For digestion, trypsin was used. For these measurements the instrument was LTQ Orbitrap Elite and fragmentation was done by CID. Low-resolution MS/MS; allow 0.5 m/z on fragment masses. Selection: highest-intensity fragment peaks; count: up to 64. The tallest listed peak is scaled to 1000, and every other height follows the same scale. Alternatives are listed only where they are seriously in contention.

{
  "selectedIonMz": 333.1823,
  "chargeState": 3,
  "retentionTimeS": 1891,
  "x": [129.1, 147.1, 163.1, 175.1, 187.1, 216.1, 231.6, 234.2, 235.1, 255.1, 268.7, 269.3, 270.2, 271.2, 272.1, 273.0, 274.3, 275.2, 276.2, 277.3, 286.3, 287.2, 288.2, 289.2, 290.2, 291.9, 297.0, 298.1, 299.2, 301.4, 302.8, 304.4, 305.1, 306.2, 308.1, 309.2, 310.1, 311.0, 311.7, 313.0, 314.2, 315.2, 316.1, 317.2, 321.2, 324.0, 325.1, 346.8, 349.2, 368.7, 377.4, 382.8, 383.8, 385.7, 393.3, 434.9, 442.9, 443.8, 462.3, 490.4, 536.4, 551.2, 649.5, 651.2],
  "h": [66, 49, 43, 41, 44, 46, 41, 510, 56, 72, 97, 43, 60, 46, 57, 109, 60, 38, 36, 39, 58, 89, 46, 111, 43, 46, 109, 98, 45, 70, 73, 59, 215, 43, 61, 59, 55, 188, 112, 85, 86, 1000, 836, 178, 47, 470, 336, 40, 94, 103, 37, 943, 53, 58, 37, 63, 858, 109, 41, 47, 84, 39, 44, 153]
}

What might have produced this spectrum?
* LGHIDIDSK: 99%

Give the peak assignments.
147.1 -> y1, 234.2 -> y2, 349.2 -> y3, 462.3 -> y4, 289.2 -> y5(2+), 442.9 -> y8(2+), 308.1 -> b3, 536.4 -> b5, 268.7 -> b5(2+), 649.5 -> b6, 382.8 -> b7(2+)

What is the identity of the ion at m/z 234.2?
mz=234.2; ion=y2; description=the last 2 residues (SK), charge 1+

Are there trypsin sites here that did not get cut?
The peptide contains none.